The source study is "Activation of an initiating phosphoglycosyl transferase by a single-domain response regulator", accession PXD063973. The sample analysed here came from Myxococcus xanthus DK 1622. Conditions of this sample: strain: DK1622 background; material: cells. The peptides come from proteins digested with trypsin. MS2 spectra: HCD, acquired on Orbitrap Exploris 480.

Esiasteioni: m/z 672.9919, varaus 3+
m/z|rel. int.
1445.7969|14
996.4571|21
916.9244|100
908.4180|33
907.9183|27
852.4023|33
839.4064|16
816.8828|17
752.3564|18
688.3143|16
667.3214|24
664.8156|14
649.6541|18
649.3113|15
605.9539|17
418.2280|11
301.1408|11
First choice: ALEAEKHNQSAEQYAAEK (0.90)
Elemental formula: C85H133N25O32
Error: -0.5 ppm
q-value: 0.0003
From protein: Uncharacterized protein (MXAN_3234, Q1D7E0)
Protein positions: 61-78
Species: Myxococcus xanthus
Residues whose order the peaks leave open: H7-Q9, S10-Y14, A15-K18
Annotation: 916.9244 -> y16++, 908.4180 -> y16-NH3++, 852.4023 -> y15++, 907.9183 -> y16-H2O++, 667.3214 -> parent-NH3+++, 996.4571 -> y9+, 752.3564 -> y13++, 816.8828 -> y14++, 688.3143 -> y12++, 649.3113 -> y17+++, 418.2280 -> y4+